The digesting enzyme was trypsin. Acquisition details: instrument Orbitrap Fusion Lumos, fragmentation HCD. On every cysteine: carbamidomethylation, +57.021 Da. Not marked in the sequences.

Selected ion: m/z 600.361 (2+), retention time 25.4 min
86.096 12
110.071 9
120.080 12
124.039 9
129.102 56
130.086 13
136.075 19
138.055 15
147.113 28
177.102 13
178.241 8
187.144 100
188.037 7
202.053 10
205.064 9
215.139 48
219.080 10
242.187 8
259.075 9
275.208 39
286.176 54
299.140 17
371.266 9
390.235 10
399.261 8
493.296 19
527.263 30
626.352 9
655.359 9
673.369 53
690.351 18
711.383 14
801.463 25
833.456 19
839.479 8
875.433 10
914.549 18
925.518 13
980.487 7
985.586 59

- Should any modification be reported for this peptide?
  The answer is no.

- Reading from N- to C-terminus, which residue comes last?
  Lysine, i.e. K.

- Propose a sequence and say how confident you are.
  * TIAIKPWDKK 99%

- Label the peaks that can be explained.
  86.096 (immonium L/I), 129.102 (y1-H2O), 130.086 (y1-NH3), 147.113 (y1), 187.144 (a2), 215.139 (b2), 242.187 (internal-IK), 275.208 (y2), 286.176 (b3), 371.266 (a4), 390.235 (y3), 399.261 (b4), 493.296 (y8²⁺), 527.263 (internal-KPWD), 655.359 (y5-H2O), 673.369 (y5), 801.463 (y6), 914.549 (y7), 925.518 (b8), 985.586 (y8)